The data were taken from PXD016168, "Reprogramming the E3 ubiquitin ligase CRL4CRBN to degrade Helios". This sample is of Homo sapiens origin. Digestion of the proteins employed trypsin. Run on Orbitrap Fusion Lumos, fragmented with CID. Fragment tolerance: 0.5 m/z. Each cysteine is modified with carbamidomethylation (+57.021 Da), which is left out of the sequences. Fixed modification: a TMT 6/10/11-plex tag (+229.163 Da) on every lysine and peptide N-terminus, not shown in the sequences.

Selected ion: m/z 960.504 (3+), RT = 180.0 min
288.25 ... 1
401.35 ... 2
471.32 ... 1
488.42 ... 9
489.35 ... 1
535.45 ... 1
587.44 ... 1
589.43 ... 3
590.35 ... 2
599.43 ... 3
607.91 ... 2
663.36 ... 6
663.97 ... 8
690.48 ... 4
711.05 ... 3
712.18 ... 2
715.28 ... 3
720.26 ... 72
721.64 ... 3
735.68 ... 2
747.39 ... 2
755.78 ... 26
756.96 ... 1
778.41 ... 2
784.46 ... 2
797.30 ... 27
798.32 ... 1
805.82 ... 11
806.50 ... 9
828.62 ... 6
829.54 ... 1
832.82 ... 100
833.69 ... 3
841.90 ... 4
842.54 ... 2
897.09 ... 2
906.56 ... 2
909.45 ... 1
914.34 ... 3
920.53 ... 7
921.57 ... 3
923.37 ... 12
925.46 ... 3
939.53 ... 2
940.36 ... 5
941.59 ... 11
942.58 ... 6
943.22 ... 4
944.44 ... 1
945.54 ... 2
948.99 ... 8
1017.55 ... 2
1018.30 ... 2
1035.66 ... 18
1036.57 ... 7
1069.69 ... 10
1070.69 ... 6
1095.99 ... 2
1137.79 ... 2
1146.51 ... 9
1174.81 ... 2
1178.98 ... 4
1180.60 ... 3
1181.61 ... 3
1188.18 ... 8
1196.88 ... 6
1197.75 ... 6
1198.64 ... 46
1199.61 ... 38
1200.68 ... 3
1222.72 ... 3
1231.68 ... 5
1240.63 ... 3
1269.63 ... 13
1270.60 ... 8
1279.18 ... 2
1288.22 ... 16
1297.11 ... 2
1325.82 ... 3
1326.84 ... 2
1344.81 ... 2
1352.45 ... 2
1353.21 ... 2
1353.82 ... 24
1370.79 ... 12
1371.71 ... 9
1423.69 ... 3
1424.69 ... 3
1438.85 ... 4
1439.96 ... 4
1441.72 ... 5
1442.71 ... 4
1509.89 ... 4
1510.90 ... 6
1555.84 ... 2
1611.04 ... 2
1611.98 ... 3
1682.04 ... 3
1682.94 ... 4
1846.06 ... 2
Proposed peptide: TQQQLLQQQLATAYDDDTTSLLR [99%]
Calculated mass: 2878.4875 Da
Matched intensity: 74%
Organism: Homo sapiens
Precursor neutral mass: 2878.490 Da
Fragment ions:
401.35: y3
488.42: y4
489.35: y4+i
587.44: b3
589.43: y5
690.48: y6
720.26: b10²⁺
721.64: y13²⁺
755.78: b11²⁺
797.30: b12-H2O²⁺
805.82: b12²⁺
828.62: b5
829.54: b5+i
832.82: b13-H2O²⁺
920.53: y8
921.57: y8+i
923.37: b14²⁺
941.59: b6
942.58: b6+i
1035.66: y9
1036.57: y9+i
1069.69: b7
1070.69: b7+i
1146.51: b18²⁺
1180.60: y10-H2O
1181.61: y10-NH3
1196.88: b19²⁺
1197.75: b8
1198.64: y10
1199.61: y10+i
1269.63: y11
1270.60: y11+i
1325.82: b9
1326.84: b9+i
1353.21: b22²⁺
1370.79: y12
1371.71: y12+i
1424.69: y13-NH3
1438.85: b10
1439.96: b10+i
1441.72: y13
1442.71: y13+i
1509.89: b11
1611.04: b12
1682.04: b13
1682.94: y15